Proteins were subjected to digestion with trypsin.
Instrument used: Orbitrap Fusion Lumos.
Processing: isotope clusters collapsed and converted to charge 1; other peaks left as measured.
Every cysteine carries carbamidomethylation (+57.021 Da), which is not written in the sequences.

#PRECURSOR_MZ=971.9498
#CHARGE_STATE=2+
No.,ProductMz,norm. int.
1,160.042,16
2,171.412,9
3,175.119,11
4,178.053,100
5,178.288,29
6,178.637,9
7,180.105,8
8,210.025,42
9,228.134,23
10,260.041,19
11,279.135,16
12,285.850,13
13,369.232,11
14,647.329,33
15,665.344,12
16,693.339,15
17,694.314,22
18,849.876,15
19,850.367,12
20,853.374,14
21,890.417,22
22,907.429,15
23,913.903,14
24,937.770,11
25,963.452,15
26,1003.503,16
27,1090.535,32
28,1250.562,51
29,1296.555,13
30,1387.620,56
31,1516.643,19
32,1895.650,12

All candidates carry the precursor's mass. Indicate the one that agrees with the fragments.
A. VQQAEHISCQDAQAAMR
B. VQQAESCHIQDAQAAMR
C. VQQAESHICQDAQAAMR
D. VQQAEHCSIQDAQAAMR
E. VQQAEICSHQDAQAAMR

Which one? D, VQQAEHCSIQDAQAAMR.

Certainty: 0.99
Assigned peaks: y(1) +R 175.12 | y(6) 647.33 | y(8) +QD 890.42 | y(9) +I 1003.50 | y(10) +S 1090.54 | y(11) +C 1250.56 | y(12) +H 1387.62 | y(12)²⁺ 694.31 | y(13) +E 1516.64 | b(2) +VQ 228.13 | b(6) 693.34 | b(7) +C 853.37 | b(11) 1296.56 | y(15)-NH3²⁺ 849.88 | y(16)-NH3²⁺ 913.90